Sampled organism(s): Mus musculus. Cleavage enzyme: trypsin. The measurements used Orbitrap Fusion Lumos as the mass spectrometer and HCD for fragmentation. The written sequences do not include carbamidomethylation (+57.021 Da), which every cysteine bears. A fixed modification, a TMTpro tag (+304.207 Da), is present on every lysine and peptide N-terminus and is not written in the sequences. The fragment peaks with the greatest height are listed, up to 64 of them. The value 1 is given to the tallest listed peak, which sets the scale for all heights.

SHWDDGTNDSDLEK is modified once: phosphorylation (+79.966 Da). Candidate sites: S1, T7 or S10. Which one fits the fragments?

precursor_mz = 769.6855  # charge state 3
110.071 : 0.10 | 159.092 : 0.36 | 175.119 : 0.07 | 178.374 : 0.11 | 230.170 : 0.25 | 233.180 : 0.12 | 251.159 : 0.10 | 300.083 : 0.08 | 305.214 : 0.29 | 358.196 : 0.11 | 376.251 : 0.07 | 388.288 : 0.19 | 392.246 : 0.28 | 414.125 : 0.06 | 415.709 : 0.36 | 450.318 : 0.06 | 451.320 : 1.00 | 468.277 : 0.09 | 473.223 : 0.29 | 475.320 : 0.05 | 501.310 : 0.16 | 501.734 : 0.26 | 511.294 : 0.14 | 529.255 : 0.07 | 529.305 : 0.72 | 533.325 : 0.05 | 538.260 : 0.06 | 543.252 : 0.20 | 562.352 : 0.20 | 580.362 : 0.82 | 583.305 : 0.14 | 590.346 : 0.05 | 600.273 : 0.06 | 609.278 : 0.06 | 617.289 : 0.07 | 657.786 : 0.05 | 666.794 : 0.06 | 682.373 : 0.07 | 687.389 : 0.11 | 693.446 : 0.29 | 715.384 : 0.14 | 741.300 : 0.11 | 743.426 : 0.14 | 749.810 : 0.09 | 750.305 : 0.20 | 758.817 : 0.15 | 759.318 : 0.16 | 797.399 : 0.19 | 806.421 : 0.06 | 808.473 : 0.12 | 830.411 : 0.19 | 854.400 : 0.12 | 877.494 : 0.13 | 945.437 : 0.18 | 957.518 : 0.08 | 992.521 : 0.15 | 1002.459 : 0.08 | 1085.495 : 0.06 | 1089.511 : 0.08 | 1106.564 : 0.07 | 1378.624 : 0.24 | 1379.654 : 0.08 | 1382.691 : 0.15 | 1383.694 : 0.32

The assignment to S10 agrees with b8++ at 609.278 and b9++ at 666.794, while the assignment to T7 does not. b4++ at 415.709, b5++ at 473.223 and b2+ at 529.305 can be matched with the modification on S10, but not with it on S1. Modified at S10: SHWDDGTNDS[+79.9663]DLEK.

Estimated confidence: 0.95
Peaks accounted for: 451.320 y1+ | 580.362 y2+ | 529.305 b2+ | 415.709 b4++ | 159.092 W immonium | 473.223 b5++ | 693.446 y3+ | 305.214 intact tag | 392.246 b1+ | 501.734 b6++ | 562.352 y2-H2O+ | 543.252 b7-H2O++ | 830.411 b4+ | 945.437 b5+ | 759.318 b11-H3PO4++ isotope | 501.310 a2+ | 758.817 b11-H3PO4++ | 992.521 y6-H3PO4+ | 511.294 b2-H2O+ | 715.384 b3+ | 877.494 y5-H3PO4+ | 808.473 y4+ | 687.389 a3+ | 358.196 b3++ | 110.071 H immonium | 1379.654 y10-H3PO4+ | 1002.459 b6+ | 1106.564 y7-H3PO4+ | 600.273 b8-H2O++ | 1085.495 b7-H2O+ | 666.794 b9++ | 609.278 b8++ | 657.786 b9-H2O++